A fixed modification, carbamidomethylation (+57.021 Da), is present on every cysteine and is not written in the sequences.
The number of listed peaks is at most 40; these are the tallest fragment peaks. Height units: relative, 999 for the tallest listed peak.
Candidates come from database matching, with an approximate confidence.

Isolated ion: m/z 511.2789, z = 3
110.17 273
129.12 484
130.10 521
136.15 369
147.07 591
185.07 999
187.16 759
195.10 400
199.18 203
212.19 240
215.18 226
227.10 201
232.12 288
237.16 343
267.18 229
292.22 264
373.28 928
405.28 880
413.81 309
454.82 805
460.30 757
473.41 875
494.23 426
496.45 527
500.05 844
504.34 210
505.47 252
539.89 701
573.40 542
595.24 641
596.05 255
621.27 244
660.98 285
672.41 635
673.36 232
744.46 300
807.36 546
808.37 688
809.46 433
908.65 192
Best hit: NPNQGIVHVISPEK (confidence 99%)
Modifications: none; Error: -0.4 ppm; Share of listed intensity explained: 54%; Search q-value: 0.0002; Source protein: 3-isopropylmalate dehydratase large subunit (leuC, P56934); Protein positions: 102-115; Measured neutral mass: 1530.815 Da; Order not shown by the fragments: N3-Q4, G5-I6, P12-E13
Fragment assignments:
110.17	imm(H)
129.12	y1-H2O
147.07	y1
187.16	y3 2+
195.10	b2-NH3
212.19	b2
373.28	y3
405.28	y7 2+
454.82	y8 2+
460.30	y4
473.41	y13 3+
494.23	b5-NH3
505.47	parent-H2O 3+
539.89	y10 2+
573.40	y5
660.98	y12 2+
672.41	y6
673.36	y6 iso1
908.65	y8

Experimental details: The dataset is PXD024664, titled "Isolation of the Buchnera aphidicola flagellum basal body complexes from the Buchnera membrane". Species sampled: Buchnera aphidicola str. APS (Acyrthosiphon pisum). Recorded for this sample: strain: APS (symbiont of Acyrthosiphon pisum); material: Buchnera cells isolated from pea aphids; host: Acyrthosiphon pisum line LSR1, 4th instar. Protease used: trypsin. These spectra were measured on Orbitrap Fusion. Fragment tolerance: 0.5 m/z.